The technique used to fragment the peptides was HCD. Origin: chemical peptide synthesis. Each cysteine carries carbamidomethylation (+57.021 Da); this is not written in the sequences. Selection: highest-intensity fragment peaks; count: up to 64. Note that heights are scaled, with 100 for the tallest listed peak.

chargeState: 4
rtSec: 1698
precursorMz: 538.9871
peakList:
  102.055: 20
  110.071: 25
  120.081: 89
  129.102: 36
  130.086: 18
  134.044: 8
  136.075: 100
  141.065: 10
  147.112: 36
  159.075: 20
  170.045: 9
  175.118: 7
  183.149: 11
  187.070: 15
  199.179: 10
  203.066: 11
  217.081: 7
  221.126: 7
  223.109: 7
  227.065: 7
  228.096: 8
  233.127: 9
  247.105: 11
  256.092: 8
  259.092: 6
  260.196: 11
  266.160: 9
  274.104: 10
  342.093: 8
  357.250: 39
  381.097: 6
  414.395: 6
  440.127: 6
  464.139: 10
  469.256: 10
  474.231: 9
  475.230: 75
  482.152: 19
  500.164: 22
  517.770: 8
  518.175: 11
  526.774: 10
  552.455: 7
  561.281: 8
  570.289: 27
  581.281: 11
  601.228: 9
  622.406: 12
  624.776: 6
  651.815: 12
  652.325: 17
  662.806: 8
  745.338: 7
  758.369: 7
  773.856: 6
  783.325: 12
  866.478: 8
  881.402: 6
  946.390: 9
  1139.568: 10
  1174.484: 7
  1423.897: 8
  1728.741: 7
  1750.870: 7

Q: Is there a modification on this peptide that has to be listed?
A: Modifications to report: none.

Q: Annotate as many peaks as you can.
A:
ion	m/z
immonium Y	136.075
immonium F	120.081
y3	357.250
y1	147.112
y1-H2O	129.102
y10 2+	570.289
immonium H	110.071
b5-H2O	500.164
a1	102.055
int GT	159.075
y1-NH3	130.086
int GE	187.070
y5	622.406
y11 2+	651.815
int SD	203.066
b5	518.175
y2	260.196
y8 2+	469.256
y9 2+	526.774
int DGT	274.104
int GT-H2O	141.065
y10	1139.568
int HK	266.160
y10-H2O 2+	561.281
y9-H2O 2+	517.770
int DGT-H2O	256.092
b3-H2O	342.093
y7	866.478
b2-H2O	227.065
a2	217.081

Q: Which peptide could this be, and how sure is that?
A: EDDGTFGEYSDAEDHKPLK
Assignment confidence: near certain, 99%